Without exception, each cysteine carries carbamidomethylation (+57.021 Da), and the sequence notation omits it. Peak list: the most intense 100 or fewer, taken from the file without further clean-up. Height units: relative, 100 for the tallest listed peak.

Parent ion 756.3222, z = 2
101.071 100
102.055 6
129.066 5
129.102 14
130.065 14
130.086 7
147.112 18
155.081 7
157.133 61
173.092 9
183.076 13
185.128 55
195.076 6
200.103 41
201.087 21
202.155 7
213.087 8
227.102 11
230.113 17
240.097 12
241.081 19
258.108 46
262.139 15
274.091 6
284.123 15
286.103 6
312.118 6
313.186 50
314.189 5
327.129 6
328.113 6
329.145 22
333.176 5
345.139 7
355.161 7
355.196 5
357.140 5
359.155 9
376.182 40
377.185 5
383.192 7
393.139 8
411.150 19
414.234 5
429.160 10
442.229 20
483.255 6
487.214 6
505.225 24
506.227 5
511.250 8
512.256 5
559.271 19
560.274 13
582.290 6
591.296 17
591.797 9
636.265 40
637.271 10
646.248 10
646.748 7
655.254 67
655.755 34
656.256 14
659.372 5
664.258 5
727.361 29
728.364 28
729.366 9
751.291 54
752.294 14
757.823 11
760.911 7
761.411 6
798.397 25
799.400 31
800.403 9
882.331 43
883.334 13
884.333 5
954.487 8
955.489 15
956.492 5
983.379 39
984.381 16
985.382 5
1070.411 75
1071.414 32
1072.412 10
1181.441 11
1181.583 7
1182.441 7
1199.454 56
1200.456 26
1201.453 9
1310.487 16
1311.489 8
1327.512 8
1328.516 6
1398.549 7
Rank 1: LAQESTMDMENDK 0.99
Calculated mass: 1510.6280 Da
Error: +1.2 ppm
Intensity explained: 71%
From protein: Myosin-8 (MYH8, P13535)
Residues: 1064-1076
Residues the ladder does not order: none
Labelled peaks:
imm Q	101.071
y9	1070.411
y11-H2O^2+	655.254
a2	157.133
y10	1199.454
b2	185.128
y6	751.291
b3	313.186
internal QE	258.108
y7	882.331
internal AQ	200.103
y5	636.265
y3	376.182
y8	983.379
y11-H2O^2+ isotope	655.755
y9 isotope	1071.414
y10 isotope	1200.456
y4	505.225
internal AQE	329.145
b4	442.229
y1	147.112
internal QE-CO	230.113
y8 isotope	984.381
y11-NH3	1310.487
y2	262.139
y11-H2O^2+ 2nd isotope	656.256
y6 isotope	752.294
y1-H2O	129.102
y7 isotope	883.334
internal QE-H2O	240.097
y10-H2O	1181.441
y5 isotope	637.271
y9 2nd isotope	1072.412
y10 2nd isotope	1201.453
y3-NH3	359.155
y11	1327.512
b5-H2O	511.250
y11-NH3 isotope	1311.489
y1-NH3	130.086
y12	1398.549
y10-H2O isotope	1182.441
internal QES	345.139
y4-H2O	487.214
y11 isotope	1328.516
internal QES-H2O	327.129
imm E	102.055
y8 2nd isotope	985.382
y7 2nd isotope	884.333
b5-H2O isotope	512.256
a4	414.234
y11^2+	664.258
b3 isotope	314.189
y3 isotope	377.185
y4 isotope	506.227

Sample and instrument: The sample is from Homo sapiens. Protease for the digest: trypsin. Fragmentation by HCD.